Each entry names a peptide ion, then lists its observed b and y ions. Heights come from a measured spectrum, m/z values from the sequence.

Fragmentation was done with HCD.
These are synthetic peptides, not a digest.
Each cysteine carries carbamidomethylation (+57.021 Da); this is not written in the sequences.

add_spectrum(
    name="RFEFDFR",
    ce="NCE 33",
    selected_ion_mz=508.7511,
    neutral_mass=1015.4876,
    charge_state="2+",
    mz=np.array([175.119, 304.177, 322.187, 433.219, 437.214, 580.288, 584.283, 695.315, 713.325, 842.383, 860.394]),
    RelativeIntensity=np.array([182, 23, 1000, 53, 7, 41, 28, 705, 28, 18, 59]),
    assignment=["y1", "b2", "y2", "b3", "y3", "b4", "y4", "b5", "y5", "b6", "y6"]
)

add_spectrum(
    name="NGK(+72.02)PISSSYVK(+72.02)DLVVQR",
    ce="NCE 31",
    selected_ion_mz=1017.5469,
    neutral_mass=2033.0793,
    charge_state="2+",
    mz=np.array([172.072, 175.119, 303.178, 372.188, 402.246, 422.214, 469.241, 501.314, 514.809, 582.325, 614.398, 639.856, 653.338, 683.372, 729.425, 756.389, 843.421, 929.541, 930.491, 932.015, 1006.484, 1028.610, 1105.552, 1191.673, 1278.705, 1305.668, 1365.737, 1452.769, 1565.853, 1662.906]),
    RelativeIntensity=np.array([63, 265, 145, 1000, 82, 23, 54, 78, 17, 25, 39, 11, 5, 45, 113, 18, 30, 107, 5, 49, 128, 106, 17, 106, 79, 37, 113, 152, 20, 226]),
    assignment=["b2", "y1", "y2", "b3", "y3", "b8++", "b4", "y4", "y8++", "b5", "y5", "y10++", "b11++", "y11++", "y6", "b7", "b8", "y7", "b16++", "y15++", "b9", "y8", "b10", "y9", "y10", "b11", "y11", "y12", "y13", "y14"]
)

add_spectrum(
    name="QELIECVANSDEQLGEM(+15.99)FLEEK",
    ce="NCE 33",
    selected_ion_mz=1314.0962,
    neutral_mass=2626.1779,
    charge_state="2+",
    mz=np.array([147.113, 258.108, 276.155, 371.193, 405.198, 484.277, 518.282, 665.350, 812.386, 998.450, 1111.534, 1570.694]),
    RelativeIntensity=np.array([107, 824, 211, 1000, 182, 194, 251, 159, 163, 467, 134, 108]),
    assignment=["y1", "b2", "y2", "b3", "y3", "b4", "y4", "y5", "y6", "y8", "y9", "y13"]
)